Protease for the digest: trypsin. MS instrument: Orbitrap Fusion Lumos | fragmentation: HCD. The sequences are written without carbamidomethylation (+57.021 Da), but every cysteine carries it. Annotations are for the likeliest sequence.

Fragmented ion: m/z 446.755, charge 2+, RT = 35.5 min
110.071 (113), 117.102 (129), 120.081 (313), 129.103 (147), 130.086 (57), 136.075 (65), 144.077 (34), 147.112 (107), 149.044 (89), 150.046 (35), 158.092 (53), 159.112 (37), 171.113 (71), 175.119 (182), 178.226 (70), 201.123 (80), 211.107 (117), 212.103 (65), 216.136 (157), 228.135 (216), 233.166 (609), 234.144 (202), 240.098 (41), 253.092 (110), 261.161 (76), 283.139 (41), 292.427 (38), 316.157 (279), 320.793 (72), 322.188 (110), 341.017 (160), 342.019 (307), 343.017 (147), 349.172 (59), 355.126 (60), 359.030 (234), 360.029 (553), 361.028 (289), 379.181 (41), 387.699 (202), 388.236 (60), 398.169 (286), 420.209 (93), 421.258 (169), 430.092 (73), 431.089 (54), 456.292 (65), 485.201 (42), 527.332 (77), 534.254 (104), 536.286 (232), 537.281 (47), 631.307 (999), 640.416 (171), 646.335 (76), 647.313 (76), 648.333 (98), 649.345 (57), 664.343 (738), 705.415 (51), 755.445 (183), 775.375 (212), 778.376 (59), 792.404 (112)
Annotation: 755.445 -> y7 | 175.119 -> y1 | 640.416 -> y6 | 110.071 -> imm(H) | 253.092 -> b2 | 527.332 -> y5 | 456.292 -> y4 | 158.092 -> y1-NH3
Interpretation: HDLAPALR
Reliability: 0.90
Modifications: none
Calculated mass: 891.4926 Da
Bonds covered: 5 of 7
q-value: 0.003
Observed mass: 891.495 Da